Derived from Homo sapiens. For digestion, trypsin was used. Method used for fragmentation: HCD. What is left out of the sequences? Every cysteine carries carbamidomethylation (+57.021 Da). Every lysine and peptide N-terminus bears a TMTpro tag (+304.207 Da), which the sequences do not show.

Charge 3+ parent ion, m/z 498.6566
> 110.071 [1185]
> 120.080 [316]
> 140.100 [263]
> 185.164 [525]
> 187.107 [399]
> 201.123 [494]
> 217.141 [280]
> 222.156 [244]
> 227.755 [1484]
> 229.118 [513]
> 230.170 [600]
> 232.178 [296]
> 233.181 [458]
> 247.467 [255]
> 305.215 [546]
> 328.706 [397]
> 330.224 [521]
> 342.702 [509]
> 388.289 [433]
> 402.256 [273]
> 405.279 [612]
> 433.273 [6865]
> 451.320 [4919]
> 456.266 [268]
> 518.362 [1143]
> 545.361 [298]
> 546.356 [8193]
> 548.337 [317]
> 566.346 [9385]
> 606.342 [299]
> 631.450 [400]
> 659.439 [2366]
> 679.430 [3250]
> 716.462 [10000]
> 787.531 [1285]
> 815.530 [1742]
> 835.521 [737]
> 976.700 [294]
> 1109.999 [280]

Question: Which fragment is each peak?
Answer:
b4 716.462
y2 566.346
b2 546.356
b1 433.273
y1 451.320
y3 679.430
b3 659.439
b5 815.530
a5 787.531
a2 518.362
y5 835.521
a1 405.279
whole tag 305.215
int(ID) 229.118
int(ID-28) 201.123
a3 631.450
y2-18 548.337

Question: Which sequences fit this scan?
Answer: QILGVIDK, 99%

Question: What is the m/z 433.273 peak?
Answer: m/z 433.273 is b1: the first residue (Q), charge 1+.

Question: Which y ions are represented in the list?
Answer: y1, y2, y3 and y5.